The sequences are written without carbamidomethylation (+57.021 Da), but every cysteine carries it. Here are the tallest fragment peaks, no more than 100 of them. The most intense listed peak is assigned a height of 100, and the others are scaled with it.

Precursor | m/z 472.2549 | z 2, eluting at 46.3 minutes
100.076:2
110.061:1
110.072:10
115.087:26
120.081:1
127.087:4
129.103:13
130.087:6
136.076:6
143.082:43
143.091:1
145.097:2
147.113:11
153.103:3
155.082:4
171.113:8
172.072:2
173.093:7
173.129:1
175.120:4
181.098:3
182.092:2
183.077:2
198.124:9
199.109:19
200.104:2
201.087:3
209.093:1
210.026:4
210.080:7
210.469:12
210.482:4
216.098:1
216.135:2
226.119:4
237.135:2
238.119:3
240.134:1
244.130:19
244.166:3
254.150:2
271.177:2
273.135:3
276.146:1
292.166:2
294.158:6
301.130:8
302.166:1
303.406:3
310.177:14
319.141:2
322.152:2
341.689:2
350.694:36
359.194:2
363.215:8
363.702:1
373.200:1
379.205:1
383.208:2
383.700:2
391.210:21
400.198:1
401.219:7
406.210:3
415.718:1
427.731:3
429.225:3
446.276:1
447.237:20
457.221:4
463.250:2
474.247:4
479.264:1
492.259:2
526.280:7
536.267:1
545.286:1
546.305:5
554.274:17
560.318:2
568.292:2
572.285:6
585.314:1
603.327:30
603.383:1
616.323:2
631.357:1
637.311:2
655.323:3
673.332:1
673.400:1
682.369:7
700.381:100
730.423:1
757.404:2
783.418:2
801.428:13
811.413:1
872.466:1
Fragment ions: 147.113 = y1 +K | 310.177 = y2 +Y | 447.237 = y3 +H | 546.305 = y4 +V | 603.327 = y5 +G | 302.166 = y5^2 | 700.381 = y6 +P | 350.694 = y6^2 | 801.428 = y7 +T | 401.219 = y7^2 | 872.466 = y8 +A | 143.082 = b2 +AA | 244.130 = b3 +T | 129.103 = y1-H2O | 130.087 = y1-NH3 | 292.166 = y2-H2O | 429.225 = y3-H2O | 783.418 = y7-H2O | 427.731 = y8-H2O^2 | 226.119 = b3-H2O | 479.264 = b6-H2O | 616.323 = b7-H2O | 115.087 = a2 | 216.135 = a3 | 463.250 = p-H2O^2 | 127.087 = PG-CO internal | 145.097 = AT-CO internal | 155.082 = PG internal | 171.113 = TP-CO internal | 173.093 = AT internal | 181.098 = TP-H2O internal | 199.109 = TP internal | 237.135 = VH internal | 254.150 = PGV internal | 273.135 = HY-CO internal | 294.158 = GVH internal | 301.130 = HY internal | 391.210 = PGVH internal | 400.198 = VHY internal | 457.221 = GVHY internal | 554.274 = PGVHY internal | 110.072 = immonium H | 136.076 = immonium Y
Call: AATPGVHYK (confident)
Modifications: none | Monoisotopic mass: 942.4923 Da | Precursor mass error: +3.1 ppm | Share of listed intensity explained: 76% | Bond coverage: 8 of 8 | Source protein: MICOS complex subunit Mic60 (Mitofilin, P91928) | Species: Drosophila melanogaster | Order taken from the database: none

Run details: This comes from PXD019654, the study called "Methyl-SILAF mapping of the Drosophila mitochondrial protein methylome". The biological material was derived from Drosophila melanogaster. Protein cleavage by trypsin. Fragmentation = HCD.